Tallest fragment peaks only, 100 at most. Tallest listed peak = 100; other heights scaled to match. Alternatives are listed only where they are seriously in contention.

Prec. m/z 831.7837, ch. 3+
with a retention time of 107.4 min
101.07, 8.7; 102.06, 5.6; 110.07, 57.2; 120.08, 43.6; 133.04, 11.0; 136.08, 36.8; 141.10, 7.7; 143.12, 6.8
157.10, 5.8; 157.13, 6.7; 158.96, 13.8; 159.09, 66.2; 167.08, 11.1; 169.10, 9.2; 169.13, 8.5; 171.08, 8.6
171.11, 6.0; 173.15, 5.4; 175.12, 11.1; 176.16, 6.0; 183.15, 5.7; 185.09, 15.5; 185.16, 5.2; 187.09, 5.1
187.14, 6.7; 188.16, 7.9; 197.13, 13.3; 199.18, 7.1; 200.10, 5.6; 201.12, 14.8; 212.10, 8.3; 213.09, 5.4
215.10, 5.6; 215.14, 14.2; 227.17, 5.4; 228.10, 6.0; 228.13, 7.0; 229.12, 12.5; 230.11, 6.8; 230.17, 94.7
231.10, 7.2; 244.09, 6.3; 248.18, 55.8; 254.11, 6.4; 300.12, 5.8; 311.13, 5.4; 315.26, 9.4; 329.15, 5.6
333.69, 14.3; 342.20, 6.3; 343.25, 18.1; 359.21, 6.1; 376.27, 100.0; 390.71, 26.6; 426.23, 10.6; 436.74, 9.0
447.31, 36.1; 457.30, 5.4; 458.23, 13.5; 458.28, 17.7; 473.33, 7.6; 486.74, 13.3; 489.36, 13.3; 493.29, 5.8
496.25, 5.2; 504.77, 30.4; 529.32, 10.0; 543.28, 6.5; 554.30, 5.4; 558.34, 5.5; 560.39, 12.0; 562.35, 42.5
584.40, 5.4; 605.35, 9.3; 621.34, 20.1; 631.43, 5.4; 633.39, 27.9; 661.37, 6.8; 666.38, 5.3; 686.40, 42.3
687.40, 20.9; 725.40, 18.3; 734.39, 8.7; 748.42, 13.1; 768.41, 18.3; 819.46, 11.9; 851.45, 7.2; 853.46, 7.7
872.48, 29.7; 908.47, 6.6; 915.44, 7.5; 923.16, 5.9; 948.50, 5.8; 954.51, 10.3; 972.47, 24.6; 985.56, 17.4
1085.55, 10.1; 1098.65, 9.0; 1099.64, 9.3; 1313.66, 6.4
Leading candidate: [TMT6plex]-EVYFM[Oxidation]GLIDILTQYDAK[TMT6plex]
ID confidence: secure
Mods: a TMT 6/10/11-plex tag on the N-terminus, oxidation on M5 and a TMT 6/10/11-plex tag on K17
Formula: C110[13C]8H183N21[15N]2O33S
Monoisotopic mass: 2492.3278 Da
Precursor error: +0.6 ppm
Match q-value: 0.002
Residues the ladder does not order: I8-D9, Y14-D15
Assigned peaks: 101.07 -> Imm-Q, 102.06 -> Imm-E, 120.08 -> Imm-F, 136.08 -> Imm-Y, 230.17 -> cleaved tag, 342.20 -> internal LID, 359.21 -> b1, 376.27 -> y1, 447.31 -> y2, 458.28 -> b2, 621.34 -> b3, 725.40 -> y4, 768.41 -> b4, 851.45 -> b5-CH4SO, 853.46 -> y5, 908.47 -> b6-CH4SO, 915.44 -> b5, 954.51 -> y6, 972.47 -> b6, 1085.55 -> b7, 1313.66 -> b9

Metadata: The sample was prepared from Mus musculus. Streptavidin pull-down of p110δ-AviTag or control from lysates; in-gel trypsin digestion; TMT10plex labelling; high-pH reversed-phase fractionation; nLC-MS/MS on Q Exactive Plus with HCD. The sample was digested using trypsin. Instrument: Q Exactive Plus (fragmentation by HCD).